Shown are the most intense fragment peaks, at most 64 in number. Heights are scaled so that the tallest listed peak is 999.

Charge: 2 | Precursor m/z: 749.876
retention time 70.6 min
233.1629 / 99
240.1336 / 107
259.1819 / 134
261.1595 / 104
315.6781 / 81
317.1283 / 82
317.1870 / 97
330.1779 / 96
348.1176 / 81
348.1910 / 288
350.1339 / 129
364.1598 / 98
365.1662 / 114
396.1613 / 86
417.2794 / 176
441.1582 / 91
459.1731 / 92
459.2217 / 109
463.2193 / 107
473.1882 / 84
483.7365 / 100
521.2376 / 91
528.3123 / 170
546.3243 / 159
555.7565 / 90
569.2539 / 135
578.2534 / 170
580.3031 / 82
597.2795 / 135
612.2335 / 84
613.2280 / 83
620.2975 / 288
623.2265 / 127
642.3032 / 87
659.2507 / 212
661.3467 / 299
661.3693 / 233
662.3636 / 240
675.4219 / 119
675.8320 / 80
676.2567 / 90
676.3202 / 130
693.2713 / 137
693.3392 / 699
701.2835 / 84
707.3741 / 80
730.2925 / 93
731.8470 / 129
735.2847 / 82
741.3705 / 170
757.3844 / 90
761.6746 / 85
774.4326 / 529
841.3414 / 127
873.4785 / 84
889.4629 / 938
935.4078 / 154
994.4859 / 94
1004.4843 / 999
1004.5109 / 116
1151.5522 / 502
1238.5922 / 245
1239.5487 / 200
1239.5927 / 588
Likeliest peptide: IFSFDDLDEAAKK [firm]
Theoretical neutral mass: 1497.7351 Da; Cleavages seen: 9 of 12; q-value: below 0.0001; Order not shown by the fragments: A10-K13
Identified fragments: y9 = 1004.4843, y8 = 889.4629, y12(2+) = 693.3392, y7 = 774.4326, y10 = 1151.5522, y6 = 661.3467, b3 = 348.1910, y11 = 1238.5922, y4 = 417.2794, y5-H2O = 528.3123, prec-NH3(2+) = 741.3705, y5 = 546.3243, b8-H2O = 935.4078, internal SFD = 350.1339, b2 = 261.1595, a2 = 233.1629, b3-H2O = 330.1779, internal DDLD = 459.1731, internal DLDE = 473.1882

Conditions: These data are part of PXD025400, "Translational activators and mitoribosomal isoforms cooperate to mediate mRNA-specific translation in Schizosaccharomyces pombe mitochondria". The analysed material came from Schizosaccharomyces pombe 927. Proteins were proteolysed with trypsin. MS instrument: timsTOF Pro.